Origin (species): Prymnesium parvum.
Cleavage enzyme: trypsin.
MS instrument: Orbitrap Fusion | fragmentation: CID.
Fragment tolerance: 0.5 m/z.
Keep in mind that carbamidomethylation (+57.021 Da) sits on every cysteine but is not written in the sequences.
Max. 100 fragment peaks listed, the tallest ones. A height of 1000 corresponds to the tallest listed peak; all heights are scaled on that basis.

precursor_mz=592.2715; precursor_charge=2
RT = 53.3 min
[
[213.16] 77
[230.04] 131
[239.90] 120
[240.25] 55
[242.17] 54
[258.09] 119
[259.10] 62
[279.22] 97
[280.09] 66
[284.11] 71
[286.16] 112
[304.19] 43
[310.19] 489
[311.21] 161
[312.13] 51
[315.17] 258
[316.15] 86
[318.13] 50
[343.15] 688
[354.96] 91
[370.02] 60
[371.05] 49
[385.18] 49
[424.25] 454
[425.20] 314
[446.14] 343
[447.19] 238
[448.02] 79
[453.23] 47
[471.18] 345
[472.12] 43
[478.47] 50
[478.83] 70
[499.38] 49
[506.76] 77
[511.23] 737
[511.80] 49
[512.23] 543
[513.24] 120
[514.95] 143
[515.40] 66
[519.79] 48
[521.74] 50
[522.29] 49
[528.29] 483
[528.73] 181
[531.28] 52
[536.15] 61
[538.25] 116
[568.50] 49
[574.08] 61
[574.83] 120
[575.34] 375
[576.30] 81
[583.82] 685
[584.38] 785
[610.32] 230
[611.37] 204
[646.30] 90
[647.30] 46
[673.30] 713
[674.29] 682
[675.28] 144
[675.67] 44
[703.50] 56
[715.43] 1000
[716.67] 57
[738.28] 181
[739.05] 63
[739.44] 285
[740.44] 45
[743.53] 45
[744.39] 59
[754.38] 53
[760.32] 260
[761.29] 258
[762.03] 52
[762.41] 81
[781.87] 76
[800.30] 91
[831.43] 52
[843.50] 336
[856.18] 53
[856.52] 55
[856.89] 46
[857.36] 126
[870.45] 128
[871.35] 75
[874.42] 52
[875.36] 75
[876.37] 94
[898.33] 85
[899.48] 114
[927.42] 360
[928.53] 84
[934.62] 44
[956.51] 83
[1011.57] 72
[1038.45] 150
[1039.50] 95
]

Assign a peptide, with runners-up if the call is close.
(+42.01)-SQGMQVSNYK, very strong

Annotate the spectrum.
- a2, 230.04
- b2, 258.09
- y2, 310.19
- b3, 315.17
- y3, 424.25
- b4, 446.14
- y4, 511.23
- y5, 610.32
- b6, 673.30
- y6, 738.28
- b7, 760.32
- b8-NH3, 857.36
- b8, 874.42

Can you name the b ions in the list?
b2, b3, b4, b6, b7 and b8.

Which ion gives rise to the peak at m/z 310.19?
The ion observed at m/z 310.19 is y2. It represents the last 2 residues (YK), charge 1+.

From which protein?
Arf-GAP domain-containing protein (AB1Y20_006261, A0AB34J5G3), residues 40 to 49.

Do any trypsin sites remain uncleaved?
It has none.